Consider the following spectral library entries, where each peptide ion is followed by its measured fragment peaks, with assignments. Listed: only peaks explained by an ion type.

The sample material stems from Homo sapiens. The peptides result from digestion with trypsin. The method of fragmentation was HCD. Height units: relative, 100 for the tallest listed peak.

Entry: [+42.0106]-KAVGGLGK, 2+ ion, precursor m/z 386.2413
129.103 = 15% = y1-H2O, 130.087 = 5% = y1-NH3, 143.118 = 24% = a1, 147.113 = 7% = y1
186.124 = 6% = y2-H2O, 204.134 = 29% = y2, 214.119 = 3% = internal VGG, 214.155 = 58% = a2
225.123 = 4% = b2-NH3, 228.134 = 4% = b5++, 242.150 = 38% = b2, 299.208 = 4% = y3-H2O
313.223 = 3% = a3, 317.219 = 4% = y3, 341.218 = 17% = b3, 374.240 = 7% = y4
398.240 = 4% = b4, 431.261 = 51% = y5, 455.262 = 4% = b5, 530.330 = 100% = y6
601.367 = 64% = y7
Probability correct: 95%

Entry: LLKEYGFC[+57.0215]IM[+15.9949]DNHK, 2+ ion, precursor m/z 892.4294
110.072 = 15% = imm(H), 120.081 = 6% = imm(F), 129.102 = 100% = y1-H2O, 130.086 = 3% = y1-NH3
136.076 = 9% = imm(Y), 147.112 = 4% = y1, 199.180 = 21% = a2, 227.175 = 7% = b2
240.134 = 12% = internal KE-H2O, 242.186 = 10% = internal LK, 252.109 = 5% = internal NH, 258.144 = 5% = internal KE
266.161 = 6% = y2-H2O, 284.171 = 9% = y2, 355.269 = 4% = b3, 371.228 = 4% = internal LKE
381.188 = 4% = y3-NH3, 398.214 = 14% = y3, 421.208 = 5% = internal KEY, 466.302 = 9% = b4-H2O
484.312 = 28% = b4, 513.242 = 7% = y4, 596.277 = 8% = y5-CH4SO, 619.381 = 3% = a5
647.375 = 5% = b5, 660.277 = 6% = y5, 709.359 = 3% = y6-CH4SO, 747.345 = 8% = y12-CH4SO++
770.834 = 3% = y12-NH3++, 773.360 = 4% = y6, 779.343 = 8% = y12++, 860.425 = 3% = precursor-CH4SO++
869.393 = 6% = y7-CH4SO, 933.387 = 6% = y7, 1016.459 = 4% = y8-CH4SO, 1073.482 = 17% = y9-CH4SO
1080.462 = 4% = y8, 1137.479 = 13% = y9, 1236.545 = 17% = y10-CH4SO, 1283.512 = 3% = y10-NH3
1300.544 = 14% = y10, 1365.588 = 11% = y11-CH4SO, 1411.570 = 4% = y11-H2O, 1429.586 = 7% = y11
1493.681 = 3% = y12-CH4SO
Probability correct: 99%